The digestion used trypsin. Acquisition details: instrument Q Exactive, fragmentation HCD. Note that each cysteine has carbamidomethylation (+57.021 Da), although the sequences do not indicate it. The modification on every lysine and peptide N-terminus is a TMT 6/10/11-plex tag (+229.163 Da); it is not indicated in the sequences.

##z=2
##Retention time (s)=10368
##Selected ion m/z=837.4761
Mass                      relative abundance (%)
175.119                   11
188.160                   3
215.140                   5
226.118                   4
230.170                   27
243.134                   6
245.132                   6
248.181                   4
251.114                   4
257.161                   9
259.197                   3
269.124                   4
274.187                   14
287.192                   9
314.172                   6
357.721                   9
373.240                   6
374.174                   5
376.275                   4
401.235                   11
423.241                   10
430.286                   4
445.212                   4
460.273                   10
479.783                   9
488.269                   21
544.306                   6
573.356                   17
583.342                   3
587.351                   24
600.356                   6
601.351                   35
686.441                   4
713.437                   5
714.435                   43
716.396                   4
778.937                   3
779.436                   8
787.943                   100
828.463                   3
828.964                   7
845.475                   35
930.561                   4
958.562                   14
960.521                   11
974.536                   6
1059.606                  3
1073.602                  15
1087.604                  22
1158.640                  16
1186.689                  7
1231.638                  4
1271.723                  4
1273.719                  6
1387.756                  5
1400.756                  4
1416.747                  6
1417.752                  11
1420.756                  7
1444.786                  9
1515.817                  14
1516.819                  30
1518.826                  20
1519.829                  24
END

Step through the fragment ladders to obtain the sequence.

Since the precursor at m/z 837.4761 has charge 2+, its neutral mass is 1672.938 Da.

y ions in order from the C-terminus, measured from water plus a proton (19.018):
y2 274.187: +255.169 = a gap that fits R + V (order open)
y(n) 587.351: +313.164 = residues not identified by this step
y(n) 716.396: +129.045 = E
y(n) 960.521: +244.125 = a gap that fits F + P, or L/I + M (order open)
y(n) 1073.602: +113.081 = L/I
y(n) 1186.689: +113.087 = L/I
y(n) 1273.719: +87.030 = S
y(n) 1387.756: +114.037 = N
From the final y ion to the full peptide (MH+): 286.19 = G with the terminal +229.16

b ladder (N-terminus first), start = proton (1.007):
b1 287.192: +286.185 = G with the terminal +229.16
b2 401.235: +114.043 = N
b3 488.269: +87.034 = S
b4 601.351: +113.082 = L/I
b5 714.435: +113.084 = L/I
b6 845.475: +131.040 = M
b7 958.562: +113.087 = L/I
b8 1087.604: +129.042 = E
b9 1158.640: +71.036 = A
b10 1271.723: +113.083 = L/I
b11 1400.756: +129.033 = E
From the last b ion to the whole peptide (MH+, less water): 255.18 = a gap that fits R + V (order open)

These singly charged ions give only part of the sequence: GNSLLMLEALE<gap 255.169>. L stands for leucine or isoleucine, which have the same mass.

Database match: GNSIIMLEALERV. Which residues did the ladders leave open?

255.169 = RV (calculated 255.170)
Peptide mass: 1672.938 Da (calculated).

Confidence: 0.99
Explained peaks:
215.140,internal LE-28
230.170,tag ion
243.134,internal LE
245.132,internal IM
257.161,y2-17
259.197,a1
274.187,y2
287.192,b1
314.172,internal LEA
373.240,a2
374.174,internal MLE
401.235,b2
445.212,internal MLEA
460.273,a3
488.269,b3
573.356,a4
583.342,b4-18
587.351,y5
601.351,b4
686.441,a5
714.435,b5
716.396,y6
778.937,b12^2
828.964,precursor-17^2
845.475,b6
930.561,a7
958.562,b7
960.521,y8
1059.606,a8
1073.602,y9
1087.604,b8
1158.640,b9
1186.689,y10
1271.723,b10
1273.719,y11
1387.756,y12
1400.756,b11